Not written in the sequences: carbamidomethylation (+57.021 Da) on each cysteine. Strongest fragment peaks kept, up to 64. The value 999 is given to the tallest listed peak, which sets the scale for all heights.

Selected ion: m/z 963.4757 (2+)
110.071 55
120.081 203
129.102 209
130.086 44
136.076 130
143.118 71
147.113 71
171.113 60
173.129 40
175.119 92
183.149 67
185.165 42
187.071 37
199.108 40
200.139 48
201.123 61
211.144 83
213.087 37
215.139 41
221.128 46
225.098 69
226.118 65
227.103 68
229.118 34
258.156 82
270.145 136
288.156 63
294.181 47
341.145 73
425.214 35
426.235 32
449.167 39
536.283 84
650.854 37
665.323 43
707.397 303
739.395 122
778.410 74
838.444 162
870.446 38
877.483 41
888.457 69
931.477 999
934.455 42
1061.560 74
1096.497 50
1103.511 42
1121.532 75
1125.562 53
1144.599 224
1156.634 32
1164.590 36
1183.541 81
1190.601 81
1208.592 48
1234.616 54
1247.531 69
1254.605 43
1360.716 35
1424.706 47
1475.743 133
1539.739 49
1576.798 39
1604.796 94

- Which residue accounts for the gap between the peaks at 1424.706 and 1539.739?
  The spacing of 115.033 matches aspartate (D), whose residue mass is 115.027.

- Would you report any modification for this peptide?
  Yes. Modification list: oxidation on M10.

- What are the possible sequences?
  SSIVDGLETM[Oxidation]VLENGFAK, 99%

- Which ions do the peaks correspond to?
  931.477: precursor-CH4SO++; 129.102: y1-H2O; 120.081: F immonium; 270.145: b3-H2O; 1475.743: y14-CH4SO; 536.283: y5; 1190.601: y11-CH4SO; 1061.560: y10-CH4SO; 778.410: y7; 147.113: y1; 288.156: b3; 201.123: y2-NH3; 1125.562: y10; 1539.739: y14; 200.139: y2-H2O; 1424.706: y13; 130.086: y1-NH3; 665.323: y6; 1254.605: y11; 877.483: y8; 1360.716: y13-CH4SO

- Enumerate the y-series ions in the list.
  y1, y5, y6, y7, y8, y10, y11, y13 and y14.

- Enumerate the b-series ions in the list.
  b3.